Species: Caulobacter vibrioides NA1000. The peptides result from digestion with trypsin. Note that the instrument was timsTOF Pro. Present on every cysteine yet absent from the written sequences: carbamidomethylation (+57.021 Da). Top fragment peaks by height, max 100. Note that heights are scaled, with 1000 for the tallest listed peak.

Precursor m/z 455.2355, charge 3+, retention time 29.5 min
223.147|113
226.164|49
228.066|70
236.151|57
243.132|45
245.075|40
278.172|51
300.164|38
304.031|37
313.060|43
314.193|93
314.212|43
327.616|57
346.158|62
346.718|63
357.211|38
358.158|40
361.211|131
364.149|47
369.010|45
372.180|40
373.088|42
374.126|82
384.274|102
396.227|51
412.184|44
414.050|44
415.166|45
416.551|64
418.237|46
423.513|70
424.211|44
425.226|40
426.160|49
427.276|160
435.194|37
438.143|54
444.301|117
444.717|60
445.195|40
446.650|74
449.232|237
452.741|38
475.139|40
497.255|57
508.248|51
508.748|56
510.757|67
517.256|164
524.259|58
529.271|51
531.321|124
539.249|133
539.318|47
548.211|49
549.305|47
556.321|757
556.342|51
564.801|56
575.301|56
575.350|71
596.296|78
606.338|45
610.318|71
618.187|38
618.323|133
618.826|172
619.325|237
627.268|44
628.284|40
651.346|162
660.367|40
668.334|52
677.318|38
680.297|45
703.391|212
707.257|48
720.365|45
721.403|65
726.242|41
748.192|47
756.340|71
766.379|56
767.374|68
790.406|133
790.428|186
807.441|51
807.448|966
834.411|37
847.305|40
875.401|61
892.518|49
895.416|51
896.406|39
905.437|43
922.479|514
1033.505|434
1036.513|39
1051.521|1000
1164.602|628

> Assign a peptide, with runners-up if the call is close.
* QALEDSFEIRR 99%

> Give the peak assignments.
- 1051.521: y8
- 807.448: y6
- 556.321: y4-NH3
- 1164.602: y9
- 922.479: y7
- 1033.505: y8-H2O
- 449.232: p-H2O(3+)
- 619.325: y10(2+) 2nd isotope
- 703.391: y5-NH3
- 790.428: y6-NH3
- 618.826: y10(2+) isotope
- 517.256: y8-H2O(2+)
- 427.276: y3-NH3
- 539.249: b5-H2O
- 618.323: y10(2+)
- 444.301: y3
- 314.193: y2-NH3
- 278.172: y4-H2O(2+)
- 364.149: int(SFE)
- 243.132: int(LE)
- 627.268: b6-NH3
- 905.437: y7-NH3
- 445.195: int(LEDS)
- 452.741: y7-H2O(2+)

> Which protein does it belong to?
Carbamoyl phosphate synthase large chain (carB, Q9A4D6), residues 1047 to 1057.